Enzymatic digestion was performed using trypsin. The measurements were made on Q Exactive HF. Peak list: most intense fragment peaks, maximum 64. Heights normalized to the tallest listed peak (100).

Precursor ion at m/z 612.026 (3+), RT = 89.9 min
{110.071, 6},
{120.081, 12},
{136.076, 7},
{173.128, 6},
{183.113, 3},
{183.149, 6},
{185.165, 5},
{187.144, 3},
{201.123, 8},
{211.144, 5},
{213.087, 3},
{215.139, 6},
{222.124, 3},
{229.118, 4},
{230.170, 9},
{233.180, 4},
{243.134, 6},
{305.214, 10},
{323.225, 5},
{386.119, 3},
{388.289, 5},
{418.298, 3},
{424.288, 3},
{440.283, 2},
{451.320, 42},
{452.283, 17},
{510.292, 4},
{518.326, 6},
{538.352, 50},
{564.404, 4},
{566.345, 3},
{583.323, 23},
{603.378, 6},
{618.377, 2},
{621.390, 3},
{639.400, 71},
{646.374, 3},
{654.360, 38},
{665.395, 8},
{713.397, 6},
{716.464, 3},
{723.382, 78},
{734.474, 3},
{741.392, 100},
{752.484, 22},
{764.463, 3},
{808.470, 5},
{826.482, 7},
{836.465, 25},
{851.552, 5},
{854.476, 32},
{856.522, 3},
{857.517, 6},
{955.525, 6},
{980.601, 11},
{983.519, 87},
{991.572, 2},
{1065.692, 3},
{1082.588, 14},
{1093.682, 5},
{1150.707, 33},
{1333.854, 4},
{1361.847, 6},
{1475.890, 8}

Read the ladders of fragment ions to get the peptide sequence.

The 3+ precursor ion, m/z 612.026, has neutral mass 1833.056 Da.

y series, C-terminal end first, starting from the mass of water plus a proton (19.018):
y1 451.320: +432.302 = K(+304.21)
y2 538.352: +87.032 = S
y3 639.400: +101.048 = T
y4 752.484: +113.084 = L/I
y5 851.552: +99.068 = V
y6 980.601: +129.049 = E
y7 1093.682: +113.081 = L/I
Last y ion to MH+: 740.38 = an unresolved gap

b-ion series, N-terminus onward, starting at 1.007 (a proton):
b1 452.283: +451.276 = F with the terminal +304.21
b2 583.323: +131.040 = M
b3 654.360: +71.037 = A
b4 741.392: +87.032 = S
b5 854.476: +113.084 = L/I
b6 983.519: +129.043 = E
b7 1082.588: +99.069 = V

Assigned peptide (+304.21)-FMASIEVITSK(+304.21), theoretical mass 1833.057 Da. Note that the steps do not separate L from I.

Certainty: near certain
Fragment ions:
451.320 y1
538.352 y2
639.400 y3
752.484 y4
851.552 y5
980.601 y6
1093.682 y7
452.283 b1
583.323 b2
654.360 b3
741.392 b4
854.476 b5
983.519 b6
1082.588 b7
621.390 y3-H2O
734.474 y4-H2O
723.382 b4-H2O
836.465 b5-H2O
424.288 a1
713.397 a4
826.482 a5
955.525 a6
173.128 SI-CO internal
183.113 SI-H2O internal
187.144 IT-CO internal
201.123 SI internal
215.139 IT internal
229.118 EV internal
243.134 IE internal
120.081 immonium F
305.214 cleaved tag